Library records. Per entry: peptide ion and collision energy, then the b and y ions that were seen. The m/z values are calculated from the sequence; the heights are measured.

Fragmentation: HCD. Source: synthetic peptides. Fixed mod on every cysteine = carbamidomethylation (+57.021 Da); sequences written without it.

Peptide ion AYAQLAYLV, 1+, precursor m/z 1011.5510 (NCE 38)
231.1703 45 y2
235.1077 999 b2
306.1448 518 b3
434.2034 176 b4
547.2875 144 b5
618.3246 44 b6

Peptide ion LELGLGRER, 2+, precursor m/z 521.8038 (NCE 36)
175.1190 999 y1
243.1339 587 b2
304.1616 33 y2
344.1985 86 y6^2
400.7405 861 y7^2
413.2395 29 b4
465.2618 185 y8^2
517.2841 89 y4
630.3682 25 y5
687.3896 160 y6
739.4461 23 b7
800.4737 153 y7
868.4887 37 b8
929.5163 38 y8

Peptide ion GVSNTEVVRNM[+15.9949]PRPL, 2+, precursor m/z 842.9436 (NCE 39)
157.0972 520 b2
229.1547 999 y2
244.1292 196 b3
459.2198 72 b5
482.3085 586 y4
588.2624 70 b6
687.3308 94 b7
728.8699 69 b13^2
786.3992 200 b8
942.5003 196 b9
1056.5432 172 b10

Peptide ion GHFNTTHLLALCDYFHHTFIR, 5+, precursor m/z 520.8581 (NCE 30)
175.1190 219 y1
195.0876 182 b2
398.1803 374 b7^2
405.7221 288 y6^2
435.2714 73 y3
454.7223 665 b8^2
479.2563 409 y7^2
511.2643 607 b9^2
536.3191 216 y4
546.7829 999 b10^2
560.7880 248 y8^2
603.3250 74 b11^2
618.3015 594 y9^2
673.3780 578 y5
698.3168 398 y10^2
810.4370 200 y6

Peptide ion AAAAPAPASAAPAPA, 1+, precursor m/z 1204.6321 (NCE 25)
258.1448 113 y3
285.1557 82 b4
355.1976 68 y4
382.2085 100 b5
426.2347 327 y5
453.2456 169 b6
497.2718 160 y6
550.2984 64 b7
621.3355 258 b8
708.3675 337 b9
752.3937 796 y9
779.4046 999 b10
823.4308 62 y10
850.4418 347 b11
920.4836 765 y11
947.4945 367 b12
991.5208 251 y12
1018.5316 126 b13
1115.5844 137 b14

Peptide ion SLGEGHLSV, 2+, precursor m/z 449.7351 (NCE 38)
118.0863 172 y1
201.1234 999 b2
205.1183 254 y2
228.1343 122 y4^2
258.1448 130 b3
318.2024 46 y3
455.2613 239 y4
512.2827 258 y5
581.2678 719 b6
641.3253 41 y6
694.3519 46 b7
698.3468 432 y7